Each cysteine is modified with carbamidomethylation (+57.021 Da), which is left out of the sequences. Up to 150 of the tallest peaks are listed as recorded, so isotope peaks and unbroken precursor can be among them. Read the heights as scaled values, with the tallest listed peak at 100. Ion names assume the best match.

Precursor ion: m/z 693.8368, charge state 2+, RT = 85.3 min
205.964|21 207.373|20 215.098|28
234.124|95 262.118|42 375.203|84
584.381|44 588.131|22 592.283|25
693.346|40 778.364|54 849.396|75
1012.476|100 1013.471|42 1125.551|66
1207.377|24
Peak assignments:
- 592.283: y4
- 778.364: y5 +W
- 849.396: y6 +A
- 1125.551: y8 +LY
- 262.118: b2 +NF
- 375.203: b3 +L
- 234.124: a2
ID: NFLYAWCGK(+72.02)R
Conf.: 0.75
Runners-up: other - 0.25
Precursor neutral mass: 1385.659 Da

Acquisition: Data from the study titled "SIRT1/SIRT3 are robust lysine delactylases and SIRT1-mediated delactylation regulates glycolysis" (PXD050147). Sample: Homo sapiens. Experimental condition: strain: HepG2; material: cells; health: hepatoblastoma; genotype: SIRT1 knockout; extract: lysine lactylation peptide enrichment (pan anti-Kla). The sample was digested using trypsin. The measurements used Q Exactive HF as the mass spectrometer and HCD for fragmentation.